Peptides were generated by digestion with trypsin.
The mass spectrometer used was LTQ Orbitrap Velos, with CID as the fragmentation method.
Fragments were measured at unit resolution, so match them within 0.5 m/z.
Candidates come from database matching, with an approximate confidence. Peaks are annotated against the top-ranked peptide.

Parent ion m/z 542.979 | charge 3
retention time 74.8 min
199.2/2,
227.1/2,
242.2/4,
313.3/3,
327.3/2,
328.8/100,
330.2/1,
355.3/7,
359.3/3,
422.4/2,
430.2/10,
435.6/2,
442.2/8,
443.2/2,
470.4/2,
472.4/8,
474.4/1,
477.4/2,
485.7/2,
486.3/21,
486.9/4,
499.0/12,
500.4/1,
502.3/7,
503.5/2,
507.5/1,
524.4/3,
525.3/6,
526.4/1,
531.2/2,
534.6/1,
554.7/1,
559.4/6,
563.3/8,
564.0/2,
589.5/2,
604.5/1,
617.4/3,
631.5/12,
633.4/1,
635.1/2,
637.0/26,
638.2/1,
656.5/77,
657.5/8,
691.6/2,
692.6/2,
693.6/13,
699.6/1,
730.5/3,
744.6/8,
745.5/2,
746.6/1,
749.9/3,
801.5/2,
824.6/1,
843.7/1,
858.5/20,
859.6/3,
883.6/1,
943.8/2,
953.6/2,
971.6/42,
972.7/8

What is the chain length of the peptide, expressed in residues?
A total of 16 residues.

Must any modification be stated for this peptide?
No, none.

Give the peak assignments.
359.3 = y3, 559.4 = y5, 656.5 = y6, 328.8 = y6(2+), 442.2 = y9(2+), 499.0 = y10(2+), 563.3 = y11(2+), 637.0 = y12(2+), 693.6 = y13(2+), 749.9 = y14(2+), 242.2 = b3, 355.3 = b4, 502.3 = b5, 631.5 = b6, 744.6 = b7, 858.5 = b9, 971.6 = b10, 486.3 = b10(2+), 691.6 = b14(2+), 953.6 = b10-H2O, 430.2 = b9(2+) or y4, 503.5 = b5 13C, 657.5 = y6 13C, 745.5 = b7 13C, 859.6 = b9 13C, 972.7 = b10 13C

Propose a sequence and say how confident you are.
{"GAILFELGGIPEALAR": "99%"}

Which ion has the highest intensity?
m/z 328.8, ion y6(2+), the last 6 residues (PEALAR), charge 2+.

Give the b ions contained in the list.
b3, b4, b5, b6, b7, b9, b10 and b14.

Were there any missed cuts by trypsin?
None present.

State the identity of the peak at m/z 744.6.
m/z 744.6 is due to b7, that is, the first 7 residues (GAILFEL), charge 1+.